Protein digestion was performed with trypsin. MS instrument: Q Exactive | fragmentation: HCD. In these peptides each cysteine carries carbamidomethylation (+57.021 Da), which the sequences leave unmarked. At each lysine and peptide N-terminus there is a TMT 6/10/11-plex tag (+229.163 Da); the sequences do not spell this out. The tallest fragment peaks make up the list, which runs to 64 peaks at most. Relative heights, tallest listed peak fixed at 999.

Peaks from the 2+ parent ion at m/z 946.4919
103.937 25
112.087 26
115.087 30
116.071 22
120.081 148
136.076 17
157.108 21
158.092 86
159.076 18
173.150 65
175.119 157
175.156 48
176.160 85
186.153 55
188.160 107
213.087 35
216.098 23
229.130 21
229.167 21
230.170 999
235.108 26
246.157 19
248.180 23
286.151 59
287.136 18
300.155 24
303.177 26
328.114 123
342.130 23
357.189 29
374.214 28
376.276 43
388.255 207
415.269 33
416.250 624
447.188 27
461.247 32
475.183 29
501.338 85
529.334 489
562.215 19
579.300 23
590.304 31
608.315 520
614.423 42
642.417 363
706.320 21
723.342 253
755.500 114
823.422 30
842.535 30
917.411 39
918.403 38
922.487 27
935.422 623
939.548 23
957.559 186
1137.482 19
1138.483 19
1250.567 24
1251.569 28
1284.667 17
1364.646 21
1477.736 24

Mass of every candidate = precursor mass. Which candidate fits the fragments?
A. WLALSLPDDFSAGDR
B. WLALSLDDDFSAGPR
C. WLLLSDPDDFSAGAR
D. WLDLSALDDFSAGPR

C.

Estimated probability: 99%
Peaks accounted for: 112.087 [imm(R-NH3)], 120.081 [imm(F)], 157.108 [y1-H2O], 158.092 [y1-NH3], 159.076 [internal SA], 175.119 [y1], 213.087 [internal DP], 216.098 [internal SAG], 229.130 [y2-NH3], 230.170 [tag ion], 235.108 [internal FS], 246.157 [y2], 286.151 [y3-NH3], 287.136 [internal SAGA], 303.177 [y3], 328.114 [internal DPD], 357.189 [y4-NH3], 374.214 [y4], 388.255 [a1], 416.250 [b1], 461.247 [y5], 475.183 [internal PDDF], 501.338 [a2], 529.334 [b2], 562.215 [internal PDDFS], 590.304 [y6-H2O], 608.315 [y6], 614.423 [a3], 642.417 [b3], 706.320 [y7-NH3], 723.342 [y7], 755.500 [b4], 842.535 [b5], 917.411 [y9-H2O], 918.403 [y9-NH3], 935.422 [y9], 939.548 [b6-H2O], 957.559 [b6], 1137.482 [y11], 1138.483 [y11 isotope], 1250.567 [y12], 1251.569 [y12 isotope], 1284.667 [b9]